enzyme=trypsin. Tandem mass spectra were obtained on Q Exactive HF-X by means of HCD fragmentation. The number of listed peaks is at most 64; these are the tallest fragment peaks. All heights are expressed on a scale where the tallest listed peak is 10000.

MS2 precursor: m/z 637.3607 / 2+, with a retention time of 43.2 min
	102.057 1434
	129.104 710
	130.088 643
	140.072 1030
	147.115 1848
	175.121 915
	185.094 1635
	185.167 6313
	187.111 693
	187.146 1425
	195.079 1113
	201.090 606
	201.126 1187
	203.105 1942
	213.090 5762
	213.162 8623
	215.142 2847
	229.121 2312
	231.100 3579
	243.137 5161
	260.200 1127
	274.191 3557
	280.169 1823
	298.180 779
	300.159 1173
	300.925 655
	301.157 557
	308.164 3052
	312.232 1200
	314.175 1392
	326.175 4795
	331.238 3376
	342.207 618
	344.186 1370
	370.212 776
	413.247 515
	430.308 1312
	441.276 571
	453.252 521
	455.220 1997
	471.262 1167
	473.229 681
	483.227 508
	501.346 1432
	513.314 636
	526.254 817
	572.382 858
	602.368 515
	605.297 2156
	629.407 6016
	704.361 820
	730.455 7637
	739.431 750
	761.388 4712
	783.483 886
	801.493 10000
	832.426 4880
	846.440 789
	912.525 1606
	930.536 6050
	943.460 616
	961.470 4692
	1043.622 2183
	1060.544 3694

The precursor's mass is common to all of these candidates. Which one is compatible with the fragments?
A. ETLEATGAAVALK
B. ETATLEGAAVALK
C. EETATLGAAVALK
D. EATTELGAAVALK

A, which is ETLEATGAAVALK. Looking at matched b and y ions, we get 14 for A, 10 for B, 8 for C and 9 for D.

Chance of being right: 99%
Peak assignments:
102.06  a1
129.10  y1-18
130.09  y1-17
147.12  y1
187.15  internal TL-28
201.09  internal EA
203.11  a2
213.09  b2-18
215.14  internal TL
231.10  b2
243.14  internal LE
260.20  y2
314.18  internal LEA
326.18  b3-18
331.24  y3
344.19  b3
430.31  y4
455.22  b4-18
473.23  b4
501.35  y5
513.31  y11-18^2
526.25  b5-18
572.38  y6
629.41  y7
730.46  y8
783.48  y9-18
801.49  y9
912.53  y10-18
930.54  y10
1043.62  y11
Another precursor seems to contribute: VLVEAGVSEDVR, charge 2, m/z 636.85; its peaks: y1 175.12, b2 213.16, y2 274.19, b3 312.23, b4 441.28, y5 605.30, y6 704.36, y7 761.39, y8 832.43, y9 961.47, y10 1060.54